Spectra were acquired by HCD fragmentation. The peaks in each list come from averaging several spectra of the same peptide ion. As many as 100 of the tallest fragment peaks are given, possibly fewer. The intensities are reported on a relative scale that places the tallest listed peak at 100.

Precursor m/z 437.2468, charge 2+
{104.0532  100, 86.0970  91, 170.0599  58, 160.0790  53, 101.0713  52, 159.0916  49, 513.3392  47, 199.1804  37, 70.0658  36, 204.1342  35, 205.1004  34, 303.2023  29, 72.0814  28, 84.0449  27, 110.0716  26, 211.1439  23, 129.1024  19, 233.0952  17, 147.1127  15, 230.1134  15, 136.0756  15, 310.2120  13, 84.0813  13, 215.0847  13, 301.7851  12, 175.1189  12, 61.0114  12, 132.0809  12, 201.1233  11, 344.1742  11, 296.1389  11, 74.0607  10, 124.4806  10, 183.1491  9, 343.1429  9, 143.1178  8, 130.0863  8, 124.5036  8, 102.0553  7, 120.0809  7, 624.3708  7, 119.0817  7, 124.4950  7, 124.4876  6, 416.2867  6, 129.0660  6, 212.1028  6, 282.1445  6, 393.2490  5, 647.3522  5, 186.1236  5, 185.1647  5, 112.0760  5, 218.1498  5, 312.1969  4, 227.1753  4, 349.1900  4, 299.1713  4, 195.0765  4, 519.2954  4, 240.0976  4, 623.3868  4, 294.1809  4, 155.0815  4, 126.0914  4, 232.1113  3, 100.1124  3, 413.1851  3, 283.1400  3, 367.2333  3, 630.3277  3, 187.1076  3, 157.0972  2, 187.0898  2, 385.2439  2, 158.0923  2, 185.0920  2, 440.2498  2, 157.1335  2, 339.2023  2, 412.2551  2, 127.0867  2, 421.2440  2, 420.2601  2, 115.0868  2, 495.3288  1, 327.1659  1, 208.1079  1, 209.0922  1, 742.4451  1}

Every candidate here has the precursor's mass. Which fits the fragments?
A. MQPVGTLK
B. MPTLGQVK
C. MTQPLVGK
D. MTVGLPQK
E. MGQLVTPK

MTQPLVGK (C). Matched b and y ion counts: 2 for A, 2 for B, 7 for C, 3 for D and 3 for E.

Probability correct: 0.99
Peak annotations: P immonium = 70.0658 | V immonium = 72.0814 | T immonium = 74.0607 | Q-NH3 immonium = 84.0449 | K-NH3 immonium = 84.0813 | L/I immonium = 86.0970 | Q immonium = 101.0713 | M immonium = 104.0532 | y1-H2O = 129.1024 | y1-NH3 = 130.0863 | y1 = 147.1127 | int VG = 157.0972 | int PL-CO = 183.1491 | y2-H2O = 186.1236 | y2-NH3 = 187.1076 | y2 = 204.1342 | a2 = 205.1004 | int PL = 211.1439 | int TQ-H2O = 212.1028 | b2-H2O = 215.0847 | int TQ = 230.1134 | b2 = 233.0952 | y3 = 303.2023 | int PLV = 310.2120 | int TQP = 327.1659 | int QPL = 339.2023 | b3-H2O = 343.1429 | int PLVG = 367.2333 | y4 = 416.2867 | int TQPL = 440.2498 | y5 = 513.3392 | y6-NH3 = 624.3708 | y7 = 742.4451